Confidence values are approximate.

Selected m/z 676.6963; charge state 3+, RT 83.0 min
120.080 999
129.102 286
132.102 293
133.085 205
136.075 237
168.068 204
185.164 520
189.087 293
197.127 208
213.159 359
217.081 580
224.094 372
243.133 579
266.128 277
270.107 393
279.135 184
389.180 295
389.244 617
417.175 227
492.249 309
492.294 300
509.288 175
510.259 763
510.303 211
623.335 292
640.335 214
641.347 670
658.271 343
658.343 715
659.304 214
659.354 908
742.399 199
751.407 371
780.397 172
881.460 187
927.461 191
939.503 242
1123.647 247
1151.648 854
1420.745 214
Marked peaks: 132.102: y1 | 213.159: b2 | 1151.648: b11 | 1420.745: b14 | 243.133: y2-H2O | 185.164: a2 | 270.107: PDG internal | 417.175: PDGF internal | 120.080: imm. F
Sequence: IVNTNVPRASVPDGFLSEL
Match probability: 60%
Could also be: another sequence or form (40%)
Precursor neutral mass: 2027.067 Da

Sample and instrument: The sample was prepared from Homo sapiens. Conditions of this sample: material: tumor tissue; clinical group: clear cell renal cell carcinoma; extract: HLA class II peptides (Tü39 and L243 immunoprecipitation). These peptides were analyzed without prior protease digestion. Note that the data were acquired on LTQ Orbitrap with HCD fragmentation.